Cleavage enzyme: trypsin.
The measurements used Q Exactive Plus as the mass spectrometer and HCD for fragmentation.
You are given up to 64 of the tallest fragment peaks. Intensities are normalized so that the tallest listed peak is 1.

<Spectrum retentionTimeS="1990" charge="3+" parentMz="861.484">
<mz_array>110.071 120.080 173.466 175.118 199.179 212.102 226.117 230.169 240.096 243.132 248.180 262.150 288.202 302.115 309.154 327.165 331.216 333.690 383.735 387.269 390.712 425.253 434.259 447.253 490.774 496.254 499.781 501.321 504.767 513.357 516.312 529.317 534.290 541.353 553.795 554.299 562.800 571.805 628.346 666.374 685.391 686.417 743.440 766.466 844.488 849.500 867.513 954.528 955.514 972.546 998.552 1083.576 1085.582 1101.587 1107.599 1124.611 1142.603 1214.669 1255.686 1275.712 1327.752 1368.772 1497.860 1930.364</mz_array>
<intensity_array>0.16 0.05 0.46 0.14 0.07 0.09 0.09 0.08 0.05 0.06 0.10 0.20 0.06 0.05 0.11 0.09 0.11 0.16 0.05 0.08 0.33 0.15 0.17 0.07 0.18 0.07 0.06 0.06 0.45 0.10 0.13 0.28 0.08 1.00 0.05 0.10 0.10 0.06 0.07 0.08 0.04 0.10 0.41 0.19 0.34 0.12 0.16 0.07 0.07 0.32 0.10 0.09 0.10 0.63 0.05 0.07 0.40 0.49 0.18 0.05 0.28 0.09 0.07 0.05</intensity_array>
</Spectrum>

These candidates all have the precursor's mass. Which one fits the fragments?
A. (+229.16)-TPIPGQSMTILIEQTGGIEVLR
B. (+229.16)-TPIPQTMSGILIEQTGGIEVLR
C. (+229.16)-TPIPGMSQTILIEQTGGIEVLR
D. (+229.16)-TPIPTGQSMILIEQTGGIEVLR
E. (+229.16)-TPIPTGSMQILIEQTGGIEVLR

Choice B ((+229.16)-TPIPQTMSGILIEQTGGIEVLR).

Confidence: 99%
Fragment matches: 175.12 y1, 226.12 int. PQ, 230.17 tag ion, 243.13 int. IE, 288.20 y2, 309.15 int. PQT-H2O, 327.17 int. PQT, 331.22 b1, 387.27 y3, 513.36 a3, 516.31 y4, 541.35 b3, 686.42 y6, 743.44 y7, 766.47 b5, 844.49 y8, 849.50 b6-H2O, 867.51 b6, 954.53 y9-H2O, 955.51 y9-NH3, 972.55 y9, 998.55 b7, 1083.58 y10-H2O, 1085.58 b8, 1101.59 y10, 1142.60 b9, 1214.67 y11, 1255.69 b10, 1327.75 y12, 1368.77 b11, 1497.86 y14